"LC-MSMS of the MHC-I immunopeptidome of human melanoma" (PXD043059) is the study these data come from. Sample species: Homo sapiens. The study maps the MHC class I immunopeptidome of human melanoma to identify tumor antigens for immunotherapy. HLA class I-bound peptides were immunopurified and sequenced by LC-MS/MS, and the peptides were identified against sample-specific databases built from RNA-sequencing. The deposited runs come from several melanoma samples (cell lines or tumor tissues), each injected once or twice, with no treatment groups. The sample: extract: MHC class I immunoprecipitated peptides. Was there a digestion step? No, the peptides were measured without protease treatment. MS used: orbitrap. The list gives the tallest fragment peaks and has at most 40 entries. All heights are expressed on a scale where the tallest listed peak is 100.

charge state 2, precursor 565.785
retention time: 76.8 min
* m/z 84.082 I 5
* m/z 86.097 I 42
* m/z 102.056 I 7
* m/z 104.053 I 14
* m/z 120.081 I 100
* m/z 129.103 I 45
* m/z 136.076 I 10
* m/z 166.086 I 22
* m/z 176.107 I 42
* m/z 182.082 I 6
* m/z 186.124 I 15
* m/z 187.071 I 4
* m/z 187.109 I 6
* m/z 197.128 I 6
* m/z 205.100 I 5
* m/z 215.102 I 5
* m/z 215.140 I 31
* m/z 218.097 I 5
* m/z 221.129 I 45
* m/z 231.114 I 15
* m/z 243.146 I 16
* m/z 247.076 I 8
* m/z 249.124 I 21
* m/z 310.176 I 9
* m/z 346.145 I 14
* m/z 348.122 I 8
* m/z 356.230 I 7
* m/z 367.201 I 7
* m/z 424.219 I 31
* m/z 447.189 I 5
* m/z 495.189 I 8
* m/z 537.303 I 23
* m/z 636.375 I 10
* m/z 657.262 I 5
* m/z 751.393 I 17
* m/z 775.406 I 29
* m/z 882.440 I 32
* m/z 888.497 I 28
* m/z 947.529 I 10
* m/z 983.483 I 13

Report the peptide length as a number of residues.
A total of 10 residues.

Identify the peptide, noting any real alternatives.
FTMDVIGGKY (confidence 0.99)

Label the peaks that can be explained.
182.082 (y(1)+); 310.176 (y(2)+); 367.201 (y(3)+); 424.219 (y(4)+); 537.303 (y(5)+); 636.375 (y(6)+); 751.393 (y(7)+); 882.440 (y(8)+); 983.483 (y(9)+); 249.124 (b(2)+); 495.189 (b(4)+); 231.114 (b(2)-H2O+); 221.129 (a(2)+); 186.124 (int GK); 187.109 (int DV-CO); 215.102 (int DV); 243.146 (int GGK); 247.076 (int MD); 346.145 (int MDV); 348.122 (int TMD); 356.230 (int IGGK); 447.189 (int TMDV); 84.082 (immonium K-NH3); 86.097 (immonium L/I); 104.053 (immonium M); 120.081 (immonium F); 136.076 (immonium Y)

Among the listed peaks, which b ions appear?
b2 and b4.

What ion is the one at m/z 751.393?
m/z 751.393 is y(7)+: the last 7 residues (DVIGGKY), charge 1+.